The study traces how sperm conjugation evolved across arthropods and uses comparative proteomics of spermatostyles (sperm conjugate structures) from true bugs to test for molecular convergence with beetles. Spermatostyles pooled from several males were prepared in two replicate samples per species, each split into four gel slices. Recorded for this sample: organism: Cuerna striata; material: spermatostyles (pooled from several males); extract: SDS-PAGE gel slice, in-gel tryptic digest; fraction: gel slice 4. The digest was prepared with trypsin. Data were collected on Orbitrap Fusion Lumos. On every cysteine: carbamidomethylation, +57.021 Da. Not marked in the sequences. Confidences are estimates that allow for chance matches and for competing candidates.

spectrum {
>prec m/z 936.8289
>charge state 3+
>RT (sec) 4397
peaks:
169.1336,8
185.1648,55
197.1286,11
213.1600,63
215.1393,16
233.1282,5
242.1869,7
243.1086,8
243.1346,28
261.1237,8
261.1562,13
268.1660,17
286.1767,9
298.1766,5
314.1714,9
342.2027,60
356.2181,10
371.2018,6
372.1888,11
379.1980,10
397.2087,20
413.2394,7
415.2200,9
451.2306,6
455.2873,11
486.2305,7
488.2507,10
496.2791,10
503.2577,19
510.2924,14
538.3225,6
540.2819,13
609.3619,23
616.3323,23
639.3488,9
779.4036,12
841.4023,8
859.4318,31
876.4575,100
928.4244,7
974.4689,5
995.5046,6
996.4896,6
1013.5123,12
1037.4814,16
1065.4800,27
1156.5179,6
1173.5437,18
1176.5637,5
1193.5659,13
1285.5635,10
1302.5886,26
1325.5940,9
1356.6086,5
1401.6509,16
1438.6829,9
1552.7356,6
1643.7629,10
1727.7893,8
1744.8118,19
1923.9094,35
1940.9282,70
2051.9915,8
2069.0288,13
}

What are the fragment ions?
y2 +NK = 261.1562, y4 +NQ = 503.2577, y6 +YL = 779.4036, y7 +P = 876.4575, y8 +H = 1013.5123, y9 +C = 1173.5437, y10 +E = 1302.5886, y11 +V = 1401.6509, y13 +NQ = 1643.7629, y14 +T = 1744.8118, y16 +PV = 1940.9282, y17 +K = 2069.0288, b2 +VL = 213.1600, b3 +E = 342.2027, b4 +I = 455.2873, y3-H2O = 371.2018, y3-NH3 = 372.1888, y4-NH3 = 486.2305, y7-NH3 = 859.4318, y8-NH3 = 996.4896, y9-NH3 = 1156.5179, y10-NH3 = 1285.5635, y14-NH3 = 1727.7893, y16-NH3 = 1923.9094, y17-NH3 = 2051.9915, b6-H2O = 609.3619, a2 = 185.1648, internal PV-CO = 169.1336, internal PV = 197.1286, internal TI = 215.1393, internal PY-CO = 233.1282, internal IK = 242.1869, internal NQ = 243.1086, internal LE = 243.1346, internal PY = 261.1237, internal IAT-H2O = 268.1660, internal IAT = 286.1767, internal PVT = 298.1766, internal EIA = 314.1714, internal LEI = 356.2181, internal EIAT = 415.2200, internal PYLN = 488.2507, internal PVTNQ = 540.2819, internal PVTNQV = 639.3488

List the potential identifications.
VLEIATIKPVTNQVECHPYLNQNK (0.99)

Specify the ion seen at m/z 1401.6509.
m/z 1401.6509 represents y11, namely the last 11 residues (VECHPYLNQNK), charge 1+.

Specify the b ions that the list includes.
b2, b3 and b4.

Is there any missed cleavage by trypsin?
No.